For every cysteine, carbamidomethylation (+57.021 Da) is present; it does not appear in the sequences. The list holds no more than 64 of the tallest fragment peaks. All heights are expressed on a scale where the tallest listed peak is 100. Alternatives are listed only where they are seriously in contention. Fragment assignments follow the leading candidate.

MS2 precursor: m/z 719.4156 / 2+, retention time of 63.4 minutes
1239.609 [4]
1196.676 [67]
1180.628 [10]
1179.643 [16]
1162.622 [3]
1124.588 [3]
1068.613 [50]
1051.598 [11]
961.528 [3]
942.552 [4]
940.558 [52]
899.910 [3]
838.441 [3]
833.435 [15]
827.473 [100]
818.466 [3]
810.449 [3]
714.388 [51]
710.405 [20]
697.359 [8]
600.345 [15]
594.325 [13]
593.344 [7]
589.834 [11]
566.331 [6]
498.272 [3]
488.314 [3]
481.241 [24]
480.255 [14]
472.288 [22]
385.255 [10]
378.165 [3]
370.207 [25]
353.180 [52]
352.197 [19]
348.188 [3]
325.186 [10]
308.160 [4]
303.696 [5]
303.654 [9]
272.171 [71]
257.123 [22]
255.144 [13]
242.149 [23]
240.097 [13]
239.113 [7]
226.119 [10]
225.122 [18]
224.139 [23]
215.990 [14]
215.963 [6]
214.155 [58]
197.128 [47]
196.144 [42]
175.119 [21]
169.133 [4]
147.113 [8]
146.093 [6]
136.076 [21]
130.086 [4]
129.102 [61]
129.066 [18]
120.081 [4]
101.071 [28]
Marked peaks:
| m/z | ion |
|---|---|
| 175.119 | y1 +R |
| 272.171 | y2 +P |
| 385.255 | y3 +I |
| 472.288 | y4 +S |
| 600.345 | y5 +Q |
| 714.388 | y6 +N |
| 827.473 | y7 +L |
| 940.558 | y8 +I |
| 1068.613 | y9 +Q |
| 1196.676 | y10 +Q |
| 242.149 | b2 +QI |
| 370.207 | b3 +Q |
| 255.144 | y2-NH3 |
| 697.359 | y6-NH3 |
| 810.449 | y7-NH3 |
| 1179.643 | y10-NH3 |
| 589.834 | y10-H2O²⁺ |
| 224.139 | b2-H2O |
| 225.122 | b2-NH3 |
| 352.197 | b3-H2O |
| 353.180 | b3-NH3 |
| 480.255 | b4-H2O |
| 481.241 | b4-NH3 |
| 593.344 | b5-H2O |
| 594.325 | b5-NH3 |
| 101.071 | a1 |
| 214.155 | a2 |
| 710.405 | parent-H2O²⁺ |
| 257.123 | int(QQ) |
Proposed peptide: QIQQILNQSIPR, very high
Mods: none
Monoisotopic mass: 1436.8100 Da
Share of listed intensity explained: 70%
Species: Streptococcus mutans
Stretches of unproven order: Q1-I2

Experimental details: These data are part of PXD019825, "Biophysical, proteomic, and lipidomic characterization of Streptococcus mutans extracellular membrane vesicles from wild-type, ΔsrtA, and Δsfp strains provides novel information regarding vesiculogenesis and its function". Organism: Streptococcus mutans serotype C. Recorded for this sample: material: cytoplasmic membrane; medium: Terleckyj defined medium; genotype: wild type. Cleaved with trypsin. Note that the instrument was Q Exactive HF.